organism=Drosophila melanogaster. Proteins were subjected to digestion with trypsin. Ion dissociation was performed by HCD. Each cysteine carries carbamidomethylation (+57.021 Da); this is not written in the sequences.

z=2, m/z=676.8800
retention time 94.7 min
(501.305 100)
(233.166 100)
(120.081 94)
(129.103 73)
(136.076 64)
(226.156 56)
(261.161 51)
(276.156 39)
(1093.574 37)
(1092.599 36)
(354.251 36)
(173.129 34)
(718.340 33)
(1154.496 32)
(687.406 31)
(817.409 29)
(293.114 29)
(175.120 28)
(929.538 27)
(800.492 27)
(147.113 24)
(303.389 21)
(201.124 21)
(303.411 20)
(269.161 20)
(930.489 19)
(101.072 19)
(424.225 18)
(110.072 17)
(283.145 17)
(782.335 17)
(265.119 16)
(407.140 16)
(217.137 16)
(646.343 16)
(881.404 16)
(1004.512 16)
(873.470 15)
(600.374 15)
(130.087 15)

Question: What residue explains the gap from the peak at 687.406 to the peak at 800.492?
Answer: It works out to 113.086, which fits leucine or isoleucine (L/I) (residue mass 113.084).

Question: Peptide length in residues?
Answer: Residues: 11.

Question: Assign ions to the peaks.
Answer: 276.156 -> y2 +KE, 501.305 -> y4 +PK, 600.374 -> y5 +V, 687.406 -> y6 +S, 800.492 -> y7 +L, 929.538 -> y8 +E, 1092.599 -> y9 +Y, 261.161 -> b2 +LF, 424.225 -> b3 +Y, 233.166 -> a2, 173.129 -> int LS-CO, 201.124 -> int LS, 226.156 -> int PK, 265.119 -> int YE-CO, 293.114 -> int YE, 354.251 -> int PKK, 120.081 -> imm(F), 136.076 -> imm(Y)

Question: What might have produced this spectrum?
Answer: LFYELSVPKKE
Match confidence: 0.99

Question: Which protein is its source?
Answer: Cytochrome c oxidase subunit 7A, mitochondrial (COX7A, Q9VHS2), residues 79 to 89 (shared; other genes: 1).